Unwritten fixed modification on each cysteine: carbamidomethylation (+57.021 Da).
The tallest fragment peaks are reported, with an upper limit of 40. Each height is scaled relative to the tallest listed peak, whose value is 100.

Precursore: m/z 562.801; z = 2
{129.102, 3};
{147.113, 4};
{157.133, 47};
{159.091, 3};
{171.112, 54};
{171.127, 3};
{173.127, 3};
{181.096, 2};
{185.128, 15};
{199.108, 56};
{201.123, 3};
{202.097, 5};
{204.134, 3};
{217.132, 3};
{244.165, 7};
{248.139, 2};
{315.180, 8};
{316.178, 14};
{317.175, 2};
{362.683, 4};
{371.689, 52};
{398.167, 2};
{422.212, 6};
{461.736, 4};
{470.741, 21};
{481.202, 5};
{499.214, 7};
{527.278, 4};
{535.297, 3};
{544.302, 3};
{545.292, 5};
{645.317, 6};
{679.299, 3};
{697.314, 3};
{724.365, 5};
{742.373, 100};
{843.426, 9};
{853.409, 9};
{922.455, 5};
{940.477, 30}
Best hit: ALPTPGNETPK, 0.99
Modifications: none
Molecular formula: C49H81N13O17
Intensity explained: 85%
Order not shown by the fragments: G6-T9
Fragment ions:
- 742.373: y7
- 199.108: internal PT
- 171.112: internal PT-CO
- 371.689: y7++
- 157.133: a2
- 940.477: y9
- 470.741: y9++
- 185.128: b2
- 843.426: y8
- 499.214: internal PGNET
- 244.165: y2
- 422.212: y8++
- 645.317: y6
- 724.365: y7-H2O
- 922.455: y9-H2O
- 362.683: y7-H2O++
- 147.113: y1
- 527.278: y10++
- 461.736: y9-H2O++
- 129.102: y1-H2O
- 181.096: internal PT-H2O
- 398.167: internal PGNE

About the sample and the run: The biological source of the sample is Physcomitrium patens. The digesting enzyme was trypsin. Instrument = Q Exactive; fragmentation = HCD.